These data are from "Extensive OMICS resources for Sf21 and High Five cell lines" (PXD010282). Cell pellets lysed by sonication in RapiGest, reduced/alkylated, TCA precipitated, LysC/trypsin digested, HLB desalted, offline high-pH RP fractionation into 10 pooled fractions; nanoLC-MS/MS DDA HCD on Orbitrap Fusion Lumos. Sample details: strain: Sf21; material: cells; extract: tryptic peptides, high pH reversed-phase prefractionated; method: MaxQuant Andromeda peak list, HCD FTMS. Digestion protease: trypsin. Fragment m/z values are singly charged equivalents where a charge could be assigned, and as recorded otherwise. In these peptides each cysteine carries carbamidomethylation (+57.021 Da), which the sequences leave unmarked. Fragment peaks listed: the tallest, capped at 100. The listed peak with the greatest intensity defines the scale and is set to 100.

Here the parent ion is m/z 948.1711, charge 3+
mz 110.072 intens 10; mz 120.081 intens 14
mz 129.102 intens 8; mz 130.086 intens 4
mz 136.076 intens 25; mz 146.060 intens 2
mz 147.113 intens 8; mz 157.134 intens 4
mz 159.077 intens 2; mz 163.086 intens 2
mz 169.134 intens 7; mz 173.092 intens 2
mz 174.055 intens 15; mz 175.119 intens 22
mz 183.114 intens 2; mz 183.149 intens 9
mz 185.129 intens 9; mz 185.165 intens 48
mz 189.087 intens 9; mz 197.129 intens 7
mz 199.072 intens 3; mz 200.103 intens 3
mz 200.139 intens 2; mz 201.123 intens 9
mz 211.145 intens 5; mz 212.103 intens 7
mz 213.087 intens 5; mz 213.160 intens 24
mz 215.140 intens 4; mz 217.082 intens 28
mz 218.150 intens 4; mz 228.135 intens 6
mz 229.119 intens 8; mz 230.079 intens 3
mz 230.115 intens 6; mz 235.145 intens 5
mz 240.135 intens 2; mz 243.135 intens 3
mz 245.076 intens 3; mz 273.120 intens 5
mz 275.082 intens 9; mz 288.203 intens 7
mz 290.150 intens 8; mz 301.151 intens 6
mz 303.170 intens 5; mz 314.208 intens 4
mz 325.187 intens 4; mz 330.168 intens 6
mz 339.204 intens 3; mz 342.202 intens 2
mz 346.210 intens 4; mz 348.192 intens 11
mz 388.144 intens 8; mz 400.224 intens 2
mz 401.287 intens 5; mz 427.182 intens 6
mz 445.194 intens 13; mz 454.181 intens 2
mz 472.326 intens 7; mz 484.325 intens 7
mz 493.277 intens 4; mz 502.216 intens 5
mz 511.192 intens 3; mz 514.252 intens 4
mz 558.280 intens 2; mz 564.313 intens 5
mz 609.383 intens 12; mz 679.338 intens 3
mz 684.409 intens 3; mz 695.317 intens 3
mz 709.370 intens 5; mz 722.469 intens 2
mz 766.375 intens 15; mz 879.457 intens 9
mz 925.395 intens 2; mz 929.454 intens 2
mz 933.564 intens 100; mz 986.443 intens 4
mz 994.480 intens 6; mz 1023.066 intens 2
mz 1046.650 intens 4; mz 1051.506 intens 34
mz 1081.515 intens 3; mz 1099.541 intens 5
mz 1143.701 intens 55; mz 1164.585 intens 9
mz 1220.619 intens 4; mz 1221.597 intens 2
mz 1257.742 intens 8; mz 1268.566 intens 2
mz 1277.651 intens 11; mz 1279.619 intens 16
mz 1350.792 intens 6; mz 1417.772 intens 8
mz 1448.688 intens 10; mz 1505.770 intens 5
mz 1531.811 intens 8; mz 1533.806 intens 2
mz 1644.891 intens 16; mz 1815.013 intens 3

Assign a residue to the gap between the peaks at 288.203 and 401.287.
That is a gap of 113.084, so it matches leucine or isoleucine (L/I) (residue mass 113.084).

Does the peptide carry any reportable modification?
None.

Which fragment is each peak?
  175.119 y1 +R
  288.203 y2 +L
  401.287 y3 +L
  472.326 y4 +A
  609.383 y5 +H
  722.469 y6 +L
  933.564 y8 +PN
  1046.650 y9 +L
  1143.701 y10 +P
  1257.742 y11 +N
  1417.772 y12 +C
  1531.811 y13 +N
  1644.891 y14 +L
  1815.013 y16 +AV
  213.160 b2 +IV
  314.208 b3 +T
  1099.541 b11
  185.165 a2
  157.134 internal AL-CO
  159.077 internal TG
  183.114 internal VT-H2O
  183.149 internal PL-CO
  185.129 internal AL
  200.103 internal AQ
  200.139 internal LN-CO
  201.123 internal VT
  211.145 internal PL
  212.103 internal NP
  228.135 internal LN
  230.079 internal ND
  230.115 internal QT
  273.120 internal TGN
  275.082 internal NC
  301.151 internal AQT
  325.187 internal NPL
  388.144 internal TGND
  110.072 imm H

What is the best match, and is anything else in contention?
IVTGNDAQTQAVLNCNPLPNLHALLR, 99%

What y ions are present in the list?
y1, y2, y3, y4, y5, y6, y8, y9, y10, y11, y12, y13, y14 and y16.

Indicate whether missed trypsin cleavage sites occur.
No missed sites.